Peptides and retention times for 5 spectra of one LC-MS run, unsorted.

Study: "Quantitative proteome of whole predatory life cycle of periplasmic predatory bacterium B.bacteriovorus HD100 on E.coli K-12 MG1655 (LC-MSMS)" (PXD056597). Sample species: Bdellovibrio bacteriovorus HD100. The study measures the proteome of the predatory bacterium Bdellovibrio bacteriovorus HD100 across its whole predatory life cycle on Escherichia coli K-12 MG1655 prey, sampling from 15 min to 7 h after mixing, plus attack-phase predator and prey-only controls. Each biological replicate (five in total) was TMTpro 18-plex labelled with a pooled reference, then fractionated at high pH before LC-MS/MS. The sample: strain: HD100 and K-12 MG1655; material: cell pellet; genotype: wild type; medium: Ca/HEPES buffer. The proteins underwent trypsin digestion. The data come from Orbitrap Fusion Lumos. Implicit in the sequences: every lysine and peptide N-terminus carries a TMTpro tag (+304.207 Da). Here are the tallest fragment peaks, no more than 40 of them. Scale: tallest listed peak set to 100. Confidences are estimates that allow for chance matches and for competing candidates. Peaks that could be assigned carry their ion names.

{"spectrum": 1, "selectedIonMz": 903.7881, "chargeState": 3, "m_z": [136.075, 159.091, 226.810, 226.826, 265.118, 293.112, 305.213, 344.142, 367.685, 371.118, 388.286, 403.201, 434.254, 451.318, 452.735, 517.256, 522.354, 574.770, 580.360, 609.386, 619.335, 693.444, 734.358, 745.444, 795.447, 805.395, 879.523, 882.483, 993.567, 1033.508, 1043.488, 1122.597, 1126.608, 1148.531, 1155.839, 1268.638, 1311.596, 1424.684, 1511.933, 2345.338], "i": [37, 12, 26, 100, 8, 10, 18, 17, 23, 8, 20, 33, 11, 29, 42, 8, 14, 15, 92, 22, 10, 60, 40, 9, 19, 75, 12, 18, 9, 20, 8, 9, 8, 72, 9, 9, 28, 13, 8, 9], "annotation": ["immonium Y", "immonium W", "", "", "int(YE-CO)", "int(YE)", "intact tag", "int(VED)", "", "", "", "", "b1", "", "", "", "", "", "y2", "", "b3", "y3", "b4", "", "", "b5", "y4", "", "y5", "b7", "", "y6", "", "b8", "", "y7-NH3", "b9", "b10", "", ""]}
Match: EGQDAVEDYIYENWIKE [secure]
RT (min): 87.1

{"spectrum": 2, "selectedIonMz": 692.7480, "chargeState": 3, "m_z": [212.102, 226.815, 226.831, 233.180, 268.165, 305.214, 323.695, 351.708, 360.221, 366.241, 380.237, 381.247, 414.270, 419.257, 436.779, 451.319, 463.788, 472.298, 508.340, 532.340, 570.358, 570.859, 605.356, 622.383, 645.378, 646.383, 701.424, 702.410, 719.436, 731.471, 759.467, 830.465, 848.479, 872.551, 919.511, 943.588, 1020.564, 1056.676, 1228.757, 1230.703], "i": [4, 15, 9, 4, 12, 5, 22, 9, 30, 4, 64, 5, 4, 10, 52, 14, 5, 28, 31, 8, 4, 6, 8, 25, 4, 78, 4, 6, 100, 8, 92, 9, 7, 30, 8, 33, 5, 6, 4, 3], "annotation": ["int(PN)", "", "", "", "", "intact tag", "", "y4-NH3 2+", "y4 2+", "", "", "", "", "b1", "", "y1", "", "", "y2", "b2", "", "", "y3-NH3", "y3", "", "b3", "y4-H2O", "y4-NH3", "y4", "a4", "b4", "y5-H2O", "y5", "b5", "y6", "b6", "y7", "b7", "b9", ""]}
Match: NLNILALTAEPNGK [secure]
RT (min): 83.3

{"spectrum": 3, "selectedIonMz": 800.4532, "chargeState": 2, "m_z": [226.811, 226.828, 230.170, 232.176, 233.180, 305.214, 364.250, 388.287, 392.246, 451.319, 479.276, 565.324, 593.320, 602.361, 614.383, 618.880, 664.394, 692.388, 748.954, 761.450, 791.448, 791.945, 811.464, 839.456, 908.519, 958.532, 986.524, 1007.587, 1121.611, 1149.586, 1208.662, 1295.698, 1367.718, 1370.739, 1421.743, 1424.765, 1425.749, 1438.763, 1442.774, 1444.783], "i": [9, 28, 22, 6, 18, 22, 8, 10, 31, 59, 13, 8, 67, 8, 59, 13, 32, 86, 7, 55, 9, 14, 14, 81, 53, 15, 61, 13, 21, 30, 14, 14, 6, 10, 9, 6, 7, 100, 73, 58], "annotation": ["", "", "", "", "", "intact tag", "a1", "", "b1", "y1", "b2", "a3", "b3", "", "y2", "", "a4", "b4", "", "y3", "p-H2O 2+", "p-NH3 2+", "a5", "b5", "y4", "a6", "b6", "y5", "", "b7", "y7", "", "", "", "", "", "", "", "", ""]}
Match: SSNVFFYK [secure]
RT (min): 71.6

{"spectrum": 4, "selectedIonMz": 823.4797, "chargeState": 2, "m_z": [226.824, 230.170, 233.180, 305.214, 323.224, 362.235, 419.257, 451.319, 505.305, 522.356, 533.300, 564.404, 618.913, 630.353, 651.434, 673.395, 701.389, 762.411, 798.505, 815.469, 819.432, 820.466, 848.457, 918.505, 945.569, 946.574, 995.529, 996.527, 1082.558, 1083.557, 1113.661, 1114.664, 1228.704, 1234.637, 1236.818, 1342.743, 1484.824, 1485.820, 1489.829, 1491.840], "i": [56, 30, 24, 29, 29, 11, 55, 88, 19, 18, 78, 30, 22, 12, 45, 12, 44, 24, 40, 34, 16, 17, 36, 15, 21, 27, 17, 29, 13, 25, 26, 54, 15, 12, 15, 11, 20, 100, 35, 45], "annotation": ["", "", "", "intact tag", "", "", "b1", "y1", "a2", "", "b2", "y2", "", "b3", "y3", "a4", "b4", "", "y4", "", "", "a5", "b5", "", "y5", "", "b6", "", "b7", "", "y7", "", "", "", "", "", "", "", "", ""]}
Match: NNPAFFSIK [secure]
RT (min): 74.7

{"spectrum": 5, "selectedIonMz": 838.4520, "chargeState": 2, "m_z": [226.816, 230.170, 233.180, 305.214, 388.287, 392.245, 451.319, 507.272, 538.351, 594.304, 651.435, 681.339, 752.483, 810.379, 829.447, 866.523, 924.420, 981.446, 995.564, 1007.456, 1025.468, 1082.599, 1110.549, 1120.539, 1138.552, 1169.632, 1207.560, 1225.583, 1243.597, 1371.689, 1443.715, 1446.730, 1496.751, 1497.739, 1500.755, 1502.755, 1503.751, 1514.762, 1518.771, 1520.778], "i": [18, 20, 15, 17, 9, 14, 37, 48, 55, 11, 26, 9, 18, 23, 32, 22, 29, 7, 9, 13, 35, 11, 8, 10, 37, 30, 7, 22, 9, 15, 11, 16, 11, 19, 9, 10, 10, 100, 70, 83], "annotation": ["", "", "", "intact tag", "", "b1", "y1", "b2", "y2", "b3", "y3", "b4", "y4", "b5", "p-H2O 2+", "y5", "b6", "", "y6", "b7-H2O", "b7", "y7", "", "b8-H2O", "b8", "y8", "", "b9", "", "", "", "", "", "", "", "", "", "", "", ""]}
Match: SDSSENTLSK [secure]
RT (min): 41.0